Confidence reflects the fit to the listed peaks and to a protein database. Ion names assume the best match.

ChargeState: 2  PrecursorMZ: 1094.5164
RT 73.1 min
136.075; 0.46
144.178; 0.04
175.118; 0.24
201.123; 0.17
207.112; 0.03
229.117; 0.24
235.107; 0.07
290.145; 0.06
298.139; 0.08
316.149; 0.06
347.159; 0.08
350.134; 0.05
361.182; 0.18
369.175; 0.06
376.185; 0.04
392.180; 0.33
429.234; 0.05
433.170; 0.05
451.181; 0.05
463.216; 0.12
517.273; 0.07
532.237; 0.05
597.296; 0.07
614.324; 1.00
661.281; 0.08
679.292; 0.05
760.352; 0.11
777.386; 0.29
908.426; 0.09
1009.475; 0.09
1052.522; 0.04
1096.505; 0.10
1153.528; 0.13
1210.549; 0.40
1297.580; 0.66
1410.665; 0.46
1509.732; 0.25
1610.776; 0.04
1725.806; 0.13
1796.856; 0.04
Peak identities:
136.075: Imm-Y
392.180: b3
1509.732: y15
229.117: b2
175.118: y1
361.182: y3
201.123: a2
1725.806: y17
463.216: b4
661.281: b6-H2O
290.145: y2
451.181: internal YAN[+0.9840]T
679.292: b6
350.134: internal YAN[+0.9840]
1796.856: y18
1610.776: y16
First choice: DLYAN[+0.9840]TALSGGTTMYPGIADR, 90%
Modified residues: deamidation on N5
Formula: C94H146N24O34S
Matched intensity: 38%
Order not shown by the fragments: D1-L2, A7-I18

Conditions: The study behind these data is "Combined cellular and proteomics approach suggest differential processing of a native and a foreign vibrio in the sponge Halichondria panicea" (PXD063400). Sample details: organism: Halichondria panicea; material: dissociated sponge cells. Proteins were digested with trypsin. Data were collected with HCD fragmentation on Q Exactive Plus.